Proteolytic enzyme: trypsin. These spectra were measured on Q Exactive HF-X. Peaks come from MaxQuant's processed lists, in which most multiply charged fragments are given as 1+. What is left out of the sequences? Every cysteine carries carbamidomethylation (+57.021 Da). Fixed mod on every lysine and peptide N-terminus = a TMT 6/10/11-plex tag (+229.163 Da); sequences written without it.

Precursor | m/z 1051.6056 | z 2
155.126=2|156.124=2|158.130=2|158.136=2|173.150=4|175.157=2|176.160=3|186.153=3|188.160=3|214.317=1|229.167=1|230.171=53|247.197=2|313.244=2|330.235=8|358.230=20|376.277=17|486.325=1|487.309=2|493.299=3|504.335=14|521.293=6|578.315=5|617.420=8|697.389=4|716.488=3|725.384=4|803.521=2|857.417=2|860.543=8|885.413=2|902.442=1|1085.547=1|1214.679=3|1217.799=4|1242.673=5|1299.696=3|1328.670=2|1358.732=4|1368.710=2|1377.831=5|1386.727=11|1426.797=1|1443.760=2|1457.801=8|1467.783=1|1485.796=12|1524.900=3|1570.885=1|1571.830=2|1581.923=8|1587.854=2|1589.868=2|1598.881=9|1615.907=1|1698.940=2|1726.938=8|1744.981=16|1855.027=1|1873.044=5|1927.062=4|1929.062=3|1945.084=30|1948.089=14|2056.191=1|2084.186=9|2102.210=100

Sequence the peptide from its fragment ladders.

The precursor is at m/z 1051.6056, its charge is 2+, and its neutral mass is 2101.197 Da.

y series, C-terminal residue first, counted from water plus a proton (19.018):
y1 376.277: +357.259 = K(+229.16)
y2 504.335: +128.058 = Q
y3 617.420: +113.085 = L/I
y4 716.488: +99.068 = V
y5 803.521: +87.033 = S
y6 860.543: +57.022 = G
y7 1217.799: +357.256 = K(+229.16)
y8 1377.831: +160.032 = C(+57.02)
y9 1524.900: +147.069 = F
y10 1581.923: +57.023 = G
y11 1744.981: +163.058 = Y
What is left from the last y ion to MH+: 357.22 = Q with the terminal +229.16

b ladder from the N-terminus, baseline proton = 1.007:
b1 358.230: +357.223 = Q with the terminal +229.16
b2 521.293: +163.063 = Y
b3 578.315: +57.022 = G
b4 725.384: +147.069 = F
b5 885.413: +160.029 = C(+57.02)
b6 1242.673: +357.260 = K(+229.16)
b7 1299.696: +57.023 = G
b8 1386.727: +87.031 = S
b9 1485.796: +99.069 = V
b10 1598.881: +113.085 = L/I
b11 1726.938: +128.057 = Q
What remains between the final b ion and the whole peptide (MH+, less water)? 357.26 = K(+229.16)

The spectrum is assigned to QYGFCKGSVIQK, calculated mass 2101.196 Da. The steps do not tell L from I, so the letters chosen there are not shown by the ladders.

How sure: high
What each peak is: 230.171 = whole tag, 330.235 = a1, 358.230 = b1, 376.277 = y1, 486.325 = y2-H2O, 487.309 = y2-NH3, 493.299 = a2, 504.335 = y2, 521.293 = b2, 578.315 = b3, 617.420 = y3, 697.389 = a4, 716.488 = y4, 725.384 = b4, 803.521 = y5, 857.417 = a5, 860.543 = y6, 885.413 = b5, 1214.679 = a6, 1217.799 = y7, 1242.673 = b6, 1299.696 = b7, 1358.732 = a8, 1368.710 = b8-H2O, 1377.831 = y8, 1386.727 = b8, 1457.801 = a9, 1467.783 = b9-H2O, 1485.796 = b9, 1524.900 = y9, 1570.885 = a10, 1581.923 = y10, 1598.881 = b10, 1698.940 = a11, 1726.938 = b11, 1744.981 = y11, 2102.210 = precursor